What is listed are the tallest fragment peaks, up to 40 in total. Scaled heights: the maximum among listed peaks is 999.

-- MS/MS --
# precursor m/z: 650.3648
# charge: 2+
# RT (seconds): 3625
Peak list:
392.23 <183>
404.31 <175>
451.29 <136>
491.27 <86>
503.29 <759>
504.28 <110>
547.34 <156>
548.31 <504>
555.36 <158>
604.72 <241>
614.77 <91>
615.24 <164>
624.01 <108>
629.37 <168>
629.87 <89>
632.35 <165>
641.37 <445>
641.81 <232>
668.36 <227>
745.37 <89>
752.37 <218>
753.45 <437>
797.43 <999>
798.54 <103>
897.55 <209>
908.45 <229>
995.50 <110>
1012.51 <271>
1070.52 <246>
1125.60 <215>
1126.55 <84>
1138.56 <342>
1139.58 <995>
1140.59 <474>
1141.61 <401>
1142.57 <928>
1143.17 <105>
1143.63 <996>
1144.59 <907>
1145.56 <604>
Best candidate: [TMTpro]-SYLESQLR - near certain
Modifications: a TMTpro tag on the N-terminus | Formula: C51[13C]7H95N13[15N]2O18 | Precursor error: -0.4 ppm | Intensity explained: 32% | Measured neutral mass: 1298.715 Da | Residues whose order the peaks leave open: S5-Q6
Fragment annotation: 392.23: b1 | 503.29: y4 | 504.28: y4 iso1 | 555.36: b2 | 632.35: y5 | 641.37: precursor-H2O(2+) | 668.36: b3 | 745.37: y6 | 797.43: b4 | 798.54: b4 iso1 | 908.45: y7 | 995.50: b6-NH3 | 1012.51: b6 | 1125.60: b7 | 1126.55: b7 iso1

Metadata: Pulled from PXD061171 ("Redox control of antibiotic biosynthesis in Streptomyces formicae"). This sample is of Streptomyces formicae origin. The sample: material: whole-cell biomass; medium: SFM agar; time: 5 days growth. Digested with trypsin. For these measurements the instrument was Orbitrap Eclipse and fragmentation was done by CID. MS2 resolution: low (0.5 m/z tolerance).